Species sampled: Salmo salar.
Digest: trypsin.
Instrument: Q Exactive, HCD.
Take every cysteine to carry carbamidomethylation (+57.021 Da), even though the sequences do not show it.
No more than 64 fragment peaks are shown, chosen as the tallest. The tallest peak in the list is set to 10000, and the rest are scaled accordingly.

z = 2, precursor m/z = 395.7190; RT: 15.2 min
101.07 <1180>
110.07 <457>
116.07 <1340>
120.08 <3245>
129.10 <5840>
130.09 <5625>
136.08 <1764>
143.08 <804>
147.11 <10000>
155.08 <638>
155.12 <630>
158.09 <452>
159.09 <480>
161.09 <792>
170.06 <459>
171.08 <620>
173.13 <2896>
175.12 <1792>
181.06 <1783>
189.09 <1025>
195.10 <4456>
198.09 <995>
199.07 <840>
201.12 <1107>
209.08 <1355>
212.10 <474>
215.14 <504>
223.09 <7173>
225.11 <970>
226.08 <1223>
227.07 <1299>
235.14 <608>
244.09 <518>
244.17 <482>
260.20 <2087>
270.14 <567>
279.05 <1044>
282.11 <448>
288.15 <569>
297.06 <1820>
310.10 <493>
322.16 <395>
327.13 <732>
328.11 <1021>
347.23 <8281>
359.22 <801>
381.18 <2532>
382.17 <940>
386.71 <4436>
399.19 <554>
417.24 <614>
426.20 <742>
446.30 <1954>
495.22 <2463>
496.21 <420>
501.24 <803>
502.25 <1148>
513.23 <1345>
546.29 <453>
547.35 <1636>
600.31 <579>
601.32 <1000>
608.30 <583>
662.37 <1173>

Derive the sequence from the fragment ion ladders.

The neutral mass of the precursor (m/z 395.7190, 2+) is 789.423 Da.

From the C-terminus, the y series, with water plus one proton (19.018) as its origin:
y1 147.11: +128.09 = K
y2 260.20: +113.09 = L/I
y3 347.23: +87.03 = S
y4 446.30: +99.07 = V
y5 547.35: +101.05 = T
y6 662.37: +115.02 = D
From the last y ion up to MH+: 128.06 = Q

The assignment is QDTVSLK, and calculation gives its mass as 789.423 Da. The mass differences alone cannot distinguish L from I.

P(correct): 99%
Fragment annotation: 147.11 y1, 260.20 y2, 347.23 y3, 446.30 y4, 547.35 y5, 662.37 y6, 244.09 b2, 129.10 y1-H2O, 130.09 y1-NH3, 215.14 y4-NH3++, 226.08 b2-H2O, 227.07 b2-NH3, 327.13 b3-H2O, 328.11 b3-NH3, 426.20 b4-H2O, 513.23 b5-H2O, 101.07 a1, 386.71 prec-H2O++, 173.13 int. TV-CO, 201.12 int. TV, 270.14 int. TVS-H2O, 288.15 int. TVS